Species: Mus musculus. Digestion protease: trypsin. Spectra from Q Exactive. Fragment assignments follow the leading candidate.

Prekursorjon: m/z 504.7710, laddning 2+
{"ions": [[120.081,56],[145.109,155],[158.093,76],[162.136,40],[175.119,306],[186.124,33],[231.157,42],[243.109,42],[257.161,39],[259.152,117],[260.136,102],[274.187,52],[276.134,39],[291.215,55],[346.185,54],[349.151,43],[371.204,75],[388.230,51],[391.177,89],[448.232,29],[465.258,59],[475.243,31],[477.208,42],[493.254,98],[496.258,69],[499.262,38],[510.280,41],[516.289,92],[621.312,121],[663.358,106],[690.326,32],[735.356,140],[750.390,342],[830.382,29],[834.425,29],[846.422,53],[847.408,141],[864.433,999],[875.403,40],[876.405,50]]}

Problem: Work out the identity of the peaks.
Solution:
mz,ion
120.081,imm(F)
145.109,cleaved tag
158.093,y1-NH3
175.119,y1
231.157,a1
243.109,int(QN)
257.161,y2-NH3
259.152,b1
274.187,y2
276.134,int(FQ)
346.185,b2
371.204,y3-NH3
388.230,y3
465.258,a3
475.243,b3-H2O
477.208,int(SFQN)
493.254,b3
496.258,precursor-NH3(2+)
499.262,y4-NH3
516.289,y4
621.312,b4
663.358,y5
735.356,b5
750.390,y6
834.425,b6

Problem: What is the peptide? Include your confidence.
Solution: (itraq4)-NSFQNVR
Confidence in the match: 99%

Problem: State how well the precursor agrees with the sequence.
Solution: The m/z calculates to 504.7708, so the error is +0.4 ppm.